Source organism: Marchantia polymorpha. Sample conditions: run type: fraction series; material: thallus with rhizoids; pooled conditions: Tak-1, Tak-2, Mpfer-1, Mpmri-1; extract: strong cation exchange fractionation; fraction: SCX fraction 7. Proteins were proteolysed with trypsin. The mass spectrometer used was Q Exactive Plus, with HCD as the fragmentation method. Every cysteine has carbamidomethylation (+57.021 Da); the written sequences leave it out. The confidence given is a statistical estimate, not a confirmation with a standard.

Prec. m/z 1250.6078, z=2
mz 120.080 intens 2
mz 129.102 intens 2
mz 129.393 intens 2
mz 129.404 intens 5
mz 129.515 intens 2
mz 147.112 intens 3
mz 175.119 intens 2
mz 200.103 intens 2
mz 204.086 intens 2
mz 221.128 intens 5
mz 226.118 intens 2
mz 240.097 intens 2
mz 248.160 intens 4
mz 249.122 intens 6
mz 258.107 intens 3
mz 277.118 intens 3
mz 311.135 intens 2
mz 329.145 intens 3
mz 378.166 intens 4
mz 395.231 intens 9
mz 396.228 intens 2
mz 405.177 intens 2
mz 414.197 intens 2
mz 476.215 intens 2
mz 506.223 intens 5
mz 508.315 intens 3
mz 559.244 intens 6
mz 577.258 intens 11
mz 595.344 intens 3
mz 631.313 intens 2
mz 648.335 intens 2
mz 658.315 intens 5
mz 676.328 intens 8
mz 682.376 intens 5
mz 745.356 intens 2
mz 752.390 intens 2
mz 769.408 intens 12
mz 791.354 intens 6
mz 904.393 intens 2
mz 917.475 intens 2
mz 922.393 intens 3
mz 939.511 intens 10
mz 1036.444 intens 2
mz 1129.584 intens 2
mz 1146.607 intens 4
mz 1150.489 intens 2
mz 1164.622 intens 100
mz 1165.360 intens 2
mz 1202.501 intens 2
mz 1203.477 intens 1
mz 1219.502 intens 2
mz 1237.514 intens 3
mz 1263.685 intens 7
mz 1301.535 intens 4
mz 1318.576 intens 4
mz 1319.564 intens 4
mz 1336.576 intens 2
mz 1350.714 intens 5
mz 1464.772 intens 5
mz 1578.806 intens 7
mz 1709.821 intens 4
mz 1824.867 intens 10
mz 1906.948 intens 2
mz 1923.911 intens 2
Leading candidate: TFEQAVDMNNSVPQGLSSSIFTK
Match confidence: 0.99
Modifications: none | Molecular formula: C108H170N28O38S | Calculated monoisotopic mass: 2499.1952 Da | Share of listed intensity explained: 88% | Bond coverage: 19 of 22 | Protein match: aldehyde dehydrogenase (NAD(+)) (AXG93_2782s1170, A0A176WSL2) | Location: 411-433 | Protein's organism: Marchantia polymorpha | Observed mass: 2499.201 Da
Fragment matches: 120.08 [immonium F], 129.10 [y1-H2O], 147.11 [y1], 200.10 [QA internal], 221.13 [a2], 226.12 [PQ internal], 240.10 [EQ-H2O internal], 248.16 [y2], 249.12 [b2], 258.11 [EQ internal], 277.12 [FE internal], 311.14 [EQA-H2O internal], 329.15 [EQA internal], 378.17 [b3], 395.23 [y3], 405.18 [FEQ internal], 414.20 [QAVD internal], 476.22 [FEQA internal], 506.22 [b4], 508.32 [y4], 559.24 [b5-H2O], 577.26 [b5], 595.34 [y5], 648.34 [a6], 658.32 [b6-H2O], 676.33 [b6], 682.38 [y6], 752.39 [y7-NH3], 769.41 [y7], 791.35 [b7], 904.39 [b8-H2O], 922.39 [b8], 939.51 [y9], 1036.44 [b9], 1146.61 [y11-H2O], 1150.49 [b10], 1164.62 [y11], 1219.50 [b11-H2O], 1237.51 [b11], 1263.69 [y12], 1318.58 [b12-H2O], 1319.56 [b12-NH3], 1336.58 [b12], 1350.71 [y13], 1464.77 [y14], 1578.81 [y15], 1824.87 [y17]